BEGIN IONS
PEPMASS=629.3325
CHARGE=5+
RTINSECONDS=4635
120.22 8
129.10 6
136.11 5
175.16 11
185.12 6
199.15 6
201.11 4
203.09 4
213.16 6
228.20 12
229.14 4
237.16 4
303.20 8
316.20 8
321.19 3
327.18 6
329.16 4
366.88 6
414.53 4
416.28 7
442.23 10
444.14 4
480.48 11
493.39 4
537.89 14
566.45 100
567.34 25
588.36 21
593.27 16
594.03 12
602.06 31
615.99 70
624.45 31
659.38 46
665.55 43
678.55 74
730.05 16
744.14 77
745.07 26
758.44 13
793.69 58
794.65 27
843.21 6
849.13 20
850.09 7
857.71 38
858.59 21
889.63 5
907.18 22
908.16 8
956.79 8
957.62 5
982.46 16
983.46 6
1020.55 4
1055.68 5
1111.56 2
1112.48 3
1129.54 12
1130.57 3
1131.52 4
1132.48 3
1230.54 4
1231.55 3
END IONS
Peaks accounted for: y1 175.16 | b2 237.16 | b6^2+ 316.20 | b7^2+ 366.88 | y3 444.14 | b9^2+ 480.48 | y8^2+ 493.39 | b10^2+ 537.89 | b11^2+ 566.45 | y10^2+ 593.27 | b12^2+ 615.99 | b13^2+ 665.55 | y12^2+ 678.55 | y13^2+ 744.14 | y14^2+ 793.69 | y15^2+ 857.71 | y16^2+ 907.18 | y17^2+ 956.79 | b11 1131.52 | b11 13C 1132.48 | b12 1230.54 | b12 13C 1231.55
Candidate: HVDAHATLNDGVVVQVMGLLSNNNQALRR isolated at M+1
Reliability: 85%
Runners-up: another sequence or form (confidence 15%)
Calculated mass: 3140.6261 Da
Bonds covered: 16 of 28
Source protein: Ras GTPase-activating protein-binding protein 1 (G3bp1, P97855)
Organism: Mus musculus
Neutral mass: 3141.626 Da (M+1 peak)
Stretches of unproven order: H1-V2, D3-A6, L8-N9, G18-L19, L20-S21, N22-A26, L27-R28

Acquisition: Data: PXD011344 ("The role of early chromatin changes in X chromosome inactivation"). Species of origin: Mus musculus. Recorded for this sample: strain: TX1072 female embryonic stem cell line or derived clone; material: embryonic stem cell nuclear extract; extract: anti-FLAG immunoprecipitation, on-bead digest. The digest was prepared with trypsin. Note that the data were acquired on Orbitrap Fusion with HCD fragmentation. Low-resolution MS/MS; allow 0.5 m/z on fragment masses.